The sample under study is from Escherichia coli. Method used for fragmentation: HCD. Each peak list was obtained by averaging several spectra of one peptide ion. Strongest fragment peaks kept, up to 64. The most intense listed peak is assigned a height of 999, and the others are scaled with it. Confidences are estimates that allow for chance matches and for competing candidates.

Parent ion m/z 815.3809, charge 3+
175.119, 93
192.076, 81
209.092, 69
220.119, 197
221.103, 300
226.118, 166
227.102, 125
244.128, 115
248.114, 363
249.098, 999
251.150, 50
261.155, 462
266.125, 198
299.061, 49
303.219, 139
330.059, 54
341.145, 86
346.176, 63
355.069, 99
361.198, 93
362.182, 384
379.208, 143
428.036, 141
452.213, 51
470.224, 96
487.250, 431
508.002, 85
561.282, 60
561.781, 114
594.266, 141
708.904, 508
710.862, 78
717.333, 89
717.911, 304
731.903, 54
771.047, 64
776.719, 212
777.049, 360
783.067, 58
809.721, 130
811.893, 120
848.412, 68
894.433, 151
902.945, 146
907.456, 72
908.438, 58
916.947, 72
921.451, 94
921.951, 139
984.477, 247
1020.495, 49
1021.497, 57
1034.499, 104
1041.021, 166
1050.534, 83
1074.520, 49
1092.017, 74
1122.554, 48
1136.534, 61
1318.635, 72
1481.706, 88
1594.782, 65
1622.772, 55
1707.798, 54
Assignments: y2+ 261.155 | y4+ 487.250 | y4++ 244.128 | y7+ 894.433 | y8+ 1050.534 | y11++ 710.862 | y13+ 1622.772 | y13++ 811.893 | b2+ 266.125 | b3+ 379.208 | y4-NH3+ 470.224 | y15-H3PO4++ 902.945 | y16-H3PO4++ 984.477 | y17-H3PO4++ 1041.021 | b2-H2O+ 248.114 | b2-NH3+ 249.098 | b3-H2O+ 361.198 | b3-NH3+ 362.182 | internal PE-H2O 209.092 | internal PE 227.102 | internal HL 251.150 | internal PEN 341.145
Peptide call: QHLYS[+79.9663]ISDEQLRPYFPENK
Confidence: 95%
Mods: phosphorylation on S5; Chemical formula: C107H159N28O36P; Explained intensity: 49%; Organism: Escherichia coli; Order not fixed by the main ion series: Q1-H2, Y4-I6, S7-D8, E9-L11, P13-F15, P16-E17, N18-K19